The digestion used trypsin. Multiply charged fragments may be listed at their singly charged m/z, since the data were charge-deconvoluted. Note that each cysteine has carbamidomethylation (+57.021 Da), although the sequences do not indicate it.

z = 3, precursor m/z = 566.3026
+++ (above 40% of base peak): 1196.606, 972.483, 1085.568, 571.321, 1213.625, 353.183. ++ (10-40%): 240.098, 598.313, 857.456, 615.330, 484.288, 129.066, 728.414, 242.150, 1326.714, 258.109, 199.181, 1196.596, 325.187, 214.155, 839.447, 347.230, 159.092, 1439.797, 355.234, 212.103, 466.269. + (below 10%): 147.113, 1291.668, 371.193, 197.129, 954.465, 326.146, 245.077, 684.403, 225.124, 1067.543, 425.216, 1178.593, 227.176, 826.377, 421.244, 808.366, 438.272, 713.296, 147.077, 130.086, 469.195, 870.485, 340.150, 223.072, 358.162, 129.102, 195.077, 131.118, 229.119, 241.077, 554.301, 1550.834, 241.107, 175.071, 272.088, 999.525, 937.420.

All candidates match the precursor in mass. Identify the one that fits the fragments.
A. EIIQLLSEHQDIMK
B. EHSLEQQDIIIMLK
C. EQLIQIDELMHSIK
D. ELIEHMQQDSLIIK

C fits best.

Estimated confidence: 99%
Ions assigned: 972.483 -> y(8), 1085.568 -> y(9), 1213.625 -> b(10), 353.183 -> b(3)-18, 240.098 -> b(2)-18, 857.456 -> y(7), 615.330 -> y(5), 484.288 -> y(4), 728.414 -> y(6), 242.150 -> int QL, 1326.714 -> y(11), 258.109 -> b(2), 199.181 -> int LI-28, 1196.596 -> b(10)-17, 214.155 -> int QL-28, 839.447 -> y(7)-18, 347.230 -> y(3), 1439.797 -> y(12), 355.234 -> int QLI, 466.269 -> b(4)-18, 147.113 -> y(1), 371.193 -> b(3), 954.465 -> y(8)-18, 245.077 -> int DE, 227.176 -> int LI, 130.086 -> y(1)-17, 340.150 -> int IDE-18, 358.162 -> int IDE, 129.102 -> y(1)-18, 229.119 -> int ID, 1550.834 -> y(13)-17